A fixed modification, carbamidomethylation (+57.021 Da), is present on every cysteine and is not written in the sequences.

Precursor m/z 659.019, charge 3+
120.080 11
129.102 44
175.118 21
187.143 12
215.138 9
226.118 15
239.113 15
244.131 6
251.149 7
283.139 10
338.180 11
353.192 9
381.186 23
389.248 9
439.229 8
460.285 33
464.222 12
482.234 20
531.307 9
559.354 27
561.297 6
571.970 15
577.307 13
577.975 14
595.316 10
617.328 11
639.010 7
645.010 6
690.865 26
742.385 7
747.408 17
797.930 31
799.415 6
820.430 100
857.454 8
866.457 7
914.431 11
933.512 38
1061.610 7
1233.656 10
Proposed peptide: [Carbamyl]-SLHTLFGDKLCTVATLR
Confidence: 90%
Molecular formula: C86H143N25O26S
Theoretical neutral mass: 1974.0357 Da
Explained intensity: 84%
Bonds covered: 13 of 16
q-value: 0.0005
Taxon: Homo sapiens
Observed mass: 1974.035 Da
Order taken from the database: S1-L2, C11-T12, T15-L16
Ions assigned:
120.080 11 immonium F
129.102 44 unknown
175.118 21 y1
187.143 12 internal TL-CO
215.138 9 internal TL
226.118 15 b2-H2O
239.113 15 internal HT
244.131 6 b2
251.149 7 internal LH
283.139 10 unknown
338.180 11 unknown
353.192 9 a3
381.186 23 b3
389.248 9 y3
439.229 8 unknown
460.285 33 y4
464.222 12 b4-H2O
482.234 20 b4
531.307 9 y9(2+)
559.354 27 y5
561.297 6 unknown
571.970 15 unknown
577.307 13 b5-H2O
577.975 14 y15(3+)
595.316 10 b5
617.328 11 y11(2+)
639.010 7 unknown
645.010 6 unknown
690.865 26 y12(2+)
742.385 7 b6
747.408 17 y13(2+)
797.930 31 y14(2+)
799.415 6 b7
820.430 100 y7
857.454 8 y15-H2O(2+)
866.457 7 y15(2+)
914.431 11 b8
933.512 38 y8
1061.610 7 y9
1233.656 10 y11

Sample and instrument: This one is from Homo sapiens. Serum proteomes were profiled longitudinally in mother-infant dyads with HLA-conferred type 1 diabetes susceptibility, where infants were weaned to extensively hydrolyzed or regular infant formula. Maternal samples were taken in pregnancy, at delivery and postpartum, and infant samples from cord blood onward, to study feeding effects, dyad correlations and perinatal and age-related changes. Proteolytic enzyme: trypsin. Run on Q Exactive HF, fragmented with HCD.